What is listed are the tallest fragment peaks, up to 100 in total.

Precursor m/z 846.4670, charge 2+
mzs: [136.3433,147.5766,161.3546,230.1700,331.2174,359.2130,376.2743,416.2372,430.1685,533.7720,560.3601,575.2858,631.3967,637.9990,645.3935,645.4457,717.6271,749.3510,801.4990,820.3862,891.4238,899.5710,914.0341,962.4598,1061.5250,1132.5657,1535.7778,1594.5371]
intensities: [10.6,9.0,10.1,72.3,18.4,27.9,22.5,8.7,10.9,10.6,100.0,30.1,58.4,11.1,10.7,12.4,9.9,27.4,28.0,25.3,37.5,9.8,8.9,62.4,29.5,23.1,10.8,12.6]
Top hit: (tmt)-ETDSSAAAVAPSK(tmt)
Certainty: 0.99
Molecular formula: C66[13C]8H124N16[15N]2O26
Monoisotopic mass: 1690.9143 Da
Matched intensity: 79%
Bonds covered: 9 of 12
Protein: Ubiquitin carboxyl-terminal hydrolase 14 (USP14, P40826)
Location: 225-237
Measured neutral mass: 1690.919 Da
Residues whose order the peaks leave open: T2-D3, P11-S12
Ions assigned: 560.3601 is y3; 230.1700 is whole tag; 962.4598 is b8; 631.3967 is y4; 891.4238 is b7; 575.2858 is b3; 1061.5250 is b9; 801.4990 is y6; 359.2130 is b1; 749.3510 is b5; 820.3862 is b6; 1132.5657 is b10; 376.2743 is y1; 331.2174 is a1

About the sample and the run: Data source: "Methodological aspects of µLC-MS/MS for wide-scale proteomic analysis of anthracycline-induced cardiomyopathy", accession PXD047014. Species: Oryctolagus cuniculus. Digestion of the proteins employed trypsin. Tandem mass spectra were obtained on Q Exactive by means of HCD fragmentation.